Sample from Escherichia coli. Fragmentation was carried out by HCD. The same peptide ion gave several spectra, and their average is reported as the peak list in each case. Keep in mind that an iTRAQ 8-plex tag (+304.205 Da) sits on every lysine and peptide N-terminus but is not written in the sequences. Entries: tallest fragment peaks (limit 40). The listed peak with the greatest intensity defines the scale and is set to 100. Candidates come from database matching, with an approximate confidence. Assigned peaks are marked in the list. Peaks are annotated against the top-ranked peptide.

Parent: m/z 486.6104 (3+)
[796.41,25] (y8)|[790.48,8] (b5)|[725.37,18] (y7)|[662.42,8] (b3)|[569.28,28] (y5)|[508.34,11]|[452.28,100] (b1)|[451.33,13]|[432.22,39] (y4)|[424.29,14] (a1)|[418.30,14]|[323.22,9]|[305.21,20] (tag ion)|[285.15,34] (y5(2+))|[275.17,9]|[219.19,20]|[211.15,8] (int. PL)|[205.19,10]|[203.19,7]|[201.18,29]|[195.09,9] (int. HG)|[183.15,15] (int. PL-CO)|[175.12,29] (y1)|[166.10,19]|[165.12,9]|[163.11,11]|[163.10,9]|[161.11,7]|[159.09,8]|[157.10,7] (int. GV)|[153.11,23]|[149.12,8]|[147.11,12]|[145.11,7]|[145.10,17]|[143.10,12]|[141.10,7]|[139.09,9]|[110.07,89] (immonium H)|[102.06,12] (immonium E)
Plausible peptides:
1. FPLAGVHGAER | firm, 99%
Modifications: only the fixed ones
Matched intensity: 62%
Backbone bonds with an ion: 7 of 10
Source protein: Trehalose-6-phosphate phosphatase (otsB, P31678)
Protein positions: 76-86